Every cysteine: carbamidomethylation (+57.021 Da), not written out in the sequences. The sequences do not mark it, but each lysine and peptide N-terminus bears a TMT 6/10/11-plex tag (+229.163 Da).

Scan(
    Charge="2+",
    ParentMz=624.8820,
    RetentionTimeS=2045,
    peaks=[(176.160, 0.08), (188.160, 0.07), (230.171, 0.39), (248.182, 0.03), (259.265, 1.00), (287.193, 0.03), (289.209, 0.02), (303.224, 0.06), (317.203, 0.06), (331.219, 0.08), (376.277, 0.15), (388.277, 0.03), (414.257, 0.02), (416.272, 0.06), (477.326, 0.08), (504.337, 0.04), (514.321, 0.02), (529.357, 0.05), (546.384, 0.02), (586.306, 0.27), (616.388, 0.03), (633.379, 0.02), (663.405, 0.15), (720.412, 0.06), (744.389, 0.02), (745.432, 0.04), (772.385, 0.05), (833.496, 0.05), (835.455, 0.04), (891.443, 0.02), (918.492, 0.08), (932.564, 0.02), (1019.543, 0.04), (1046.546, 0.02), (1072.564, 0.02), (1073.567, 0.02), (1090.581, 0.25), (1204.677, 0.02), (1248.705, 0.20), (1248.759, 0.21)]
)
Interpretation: SVLSEQK
Conf.: 0.99
Molecular formula: C49[13C]8H99N11[15N]2O17
Theoretical neutral mass: 1247.7491 Da
Precursor mass error: +0.3 ppm
Intensity explained: 31%
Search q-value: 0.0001
Taxon: Bacillus subtilis
Order not fixed by the main ion series: none
Peak assignments: {"intact tag": 230.171, "a1": 289.209, "b1": 317.203, "y1": 376.277, "a2": 388.277, "b2": 416.272, "y2": 504.337, "b3": 529.357, "b4": 616.388, "y3": 633.379, "y4": 720.412, "b5": 745.432, "y5": 833.496, "y6": 932.564, "p": 1248.759}

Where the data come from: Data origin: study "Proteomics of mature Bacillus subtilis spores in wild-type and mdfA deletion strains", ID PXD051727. The analysed material came from Bacillus subtilis PY79. Conditions of this sample: strain: PY79; material: mature spores; extract: high pH reversed-phase peptide fraction; fraction: 4. Proteins were digested with trypsin. MS/MS acquired on Orbitrap Fusion.